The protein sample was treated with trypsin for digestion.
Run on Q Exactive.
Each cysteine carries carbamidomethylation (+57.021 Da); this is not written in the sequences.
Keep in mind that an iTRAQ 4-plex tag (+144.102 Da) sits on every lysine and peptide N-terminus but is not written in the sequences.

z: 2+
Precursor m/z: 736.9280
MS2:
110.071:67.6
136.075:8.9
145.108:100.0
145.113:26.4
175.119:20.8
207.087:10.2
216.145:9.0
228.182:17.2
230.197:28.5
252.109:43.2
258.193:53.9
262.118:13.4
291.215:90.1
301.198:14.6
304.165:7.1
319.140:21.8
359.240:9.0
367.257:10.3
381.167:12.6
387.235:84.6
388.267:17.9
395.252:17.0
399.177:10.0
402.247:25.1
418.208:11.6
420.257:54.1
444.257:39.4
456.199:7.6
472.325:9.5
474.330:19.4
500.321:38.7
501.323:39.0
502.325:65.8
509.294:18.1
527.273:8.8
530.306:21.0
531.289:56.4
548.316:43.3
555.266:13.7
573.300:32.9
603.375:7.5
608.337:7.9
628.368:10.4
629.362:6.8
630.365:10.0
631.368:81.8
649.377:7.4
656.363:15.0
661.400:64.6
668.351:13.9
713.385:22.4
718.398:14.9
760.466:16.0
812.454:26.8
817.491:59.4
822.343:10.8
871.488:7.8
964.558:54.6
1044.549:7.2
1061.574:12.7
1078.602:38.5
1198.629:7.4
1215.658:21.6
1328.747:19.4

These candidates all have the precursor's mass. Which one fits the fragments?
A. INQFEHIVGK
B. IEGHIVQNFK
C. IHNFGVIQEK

Choice C (IHNFGVIQEK). Tally of matched b and y ions: 4 for A, 6 for B and 16 for C.

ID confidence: 99%
Annotated peaks: 145.108 cleaved tag; 291.215 y1; 110.071 Imm-H; 661.400 y4; 817.491 y6; 531.289 y3-NH3; 964.558 y7; 420.257 y2; 258.193 b1; 548.316 y3; 252.109 int HN; 1078.602 y8; 230.197 a1; 812.454 b6; 402.247 y2-H2O; 713.385 b5; 319.140 int NFG; 1215.658 y9; 530.306 y3-H2O; 509.294 b3; 395.252 b2; 760.466 y5; 656.363 b4; 262.118 int NF; 1061.574 y8-NH3; 418.208 int NFGV; 628.368 a4; 367.257 a2; 399.177 int HNF; 608.337 y9++; 456.199 int HNFG; 1198.629 y9-NH3; 304.165 int FGV